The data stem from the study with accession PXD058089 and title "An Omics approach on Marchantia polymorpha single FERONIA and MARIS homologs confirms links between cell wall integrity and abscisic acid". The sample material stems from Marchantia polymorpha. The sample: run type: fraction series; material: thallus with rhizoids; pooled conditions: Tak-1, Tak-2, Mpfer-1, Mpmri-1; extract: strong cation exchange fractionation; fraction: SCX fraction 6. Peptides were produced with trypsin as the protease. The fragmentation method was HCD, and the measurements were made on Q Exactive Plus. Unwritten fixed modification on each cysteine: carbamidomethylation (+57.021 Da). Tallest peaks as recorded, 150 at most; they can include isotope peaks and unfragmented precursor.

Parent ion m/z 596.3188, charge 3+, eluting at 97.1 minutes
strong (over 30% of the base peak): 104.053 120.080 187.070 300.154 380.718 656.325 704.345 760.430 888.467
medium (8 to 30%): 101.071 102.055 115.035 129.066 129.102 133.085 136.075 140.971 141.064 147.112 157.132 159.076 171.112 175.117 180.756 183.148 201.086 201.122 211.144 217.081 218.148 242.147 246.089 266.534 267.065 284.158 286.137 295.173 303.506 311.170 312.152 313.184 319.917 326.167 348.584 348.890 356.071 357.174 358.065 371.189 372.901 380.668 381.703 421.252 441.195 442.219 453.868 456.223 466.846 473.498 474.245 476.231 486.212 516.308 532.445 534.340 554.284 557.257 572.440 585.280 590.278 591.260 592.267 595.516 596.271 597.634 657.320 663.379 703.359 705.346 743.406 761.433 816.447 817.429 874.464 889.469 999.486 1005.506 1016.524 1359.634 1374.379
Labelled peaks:
175.117: y_1+
421.252: y_3+
534.340: y_4+
663.379: y_5+
760.430: y_6+
380.718: y_6++
874.464: y_7+
1005.506: y_8+
217.081: b_2+
743.406: y_6-NH3+
312.152: b_3-H2O+
441.195: b_4-H2O+
554.284: b_5-H2O+
102.055: a_1+
456.223: int PLMN
104.053: imm. M
120.080: imm. F
761.433: y_6+ isotope
Match: ESIELPLMNPELFVR - 99%
Modifications: none
Calculated mass: 1785.9335 Da
Mass error: +0.6 ppm
Matched intensity: 28%
Further peaks fit a co-eluting peptide: ADVAEVAIQALLNEEAK [z=3] - y_1+ 147.112, b_2+ 187.070, y_2+ 218.148, b_3+ 286.137, b_4+ 357.174, y_4+ 476.231, b_6+ 585.280, y_5+ 590.278, y_6+ 703.359